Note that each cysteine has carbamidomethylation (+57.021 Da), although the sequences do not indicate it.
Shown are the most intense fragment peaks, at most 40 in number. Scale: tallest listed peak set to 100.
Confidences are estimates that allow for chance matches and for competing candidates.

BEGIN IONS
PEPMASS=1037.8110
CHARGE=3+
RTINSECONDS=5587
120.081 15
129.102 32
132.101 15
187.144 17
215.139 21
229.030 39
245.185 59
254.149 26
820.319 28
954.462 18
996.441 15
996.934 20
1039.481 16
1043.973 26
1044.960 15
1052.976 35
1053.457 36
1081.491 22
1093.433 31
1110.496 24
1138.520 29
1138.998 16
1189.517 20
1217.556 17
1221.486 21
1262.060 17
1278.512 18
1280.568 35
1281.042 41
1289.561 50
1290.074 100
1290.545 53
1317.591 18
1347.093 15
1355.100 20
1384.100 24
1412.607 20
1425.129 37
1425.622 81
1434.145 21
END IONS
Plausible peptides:
1) KEAESCDCLQGFQLTHSLGGGTGSGMGTLL: strong, 90%
Modified residues: only the fixed ones | Formula: C128H207N37O47S3 | Calculated monoisotopic mass: 3110.4107 Da | Mass error: +0.1 ppm | Share of listed intensity explained: 56% | Bonds covered: 13 of 29 | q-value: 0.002 | Specificity: one end was not made by the enzyme | Order not shown by the fragments: K1-D7, C8-L9, F12-S17, T22-G23, S24-G25, G27-T28
Peak assignments:
132.101 y1 +L
245.185 y2 +L
820.319 b7
1093.433 b9 +CL
1221.486 b10 +Q
1278.512 b11 +G
996.441 b17++
1052.976 b18++ +L
1081.491 b19++ +G
1138.520 b21++ +GG
1217.556 b23++ +TG
1289.561 b25++ +SG
1355.100 b26++ +M
1434.145 b28++ +GT
1043.973 b18-H2O++
1280.568 b25-H2O++
1281.042 b25-NH3++
1425.129 b28-H2O++
1425.622 b28-NH3++
187.144 int. LT-CO
215.139 int. LT
120.081 imm(F)

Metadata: Sample source (organism): Homo sapiens. Sample conditions: material: frontal cortex; clinical group: Alzheimer's disease. Proteins were subjected to digestion with Lys-N. Note that the data were acquired on Orbitrap Eclipse with HCD fragmentation.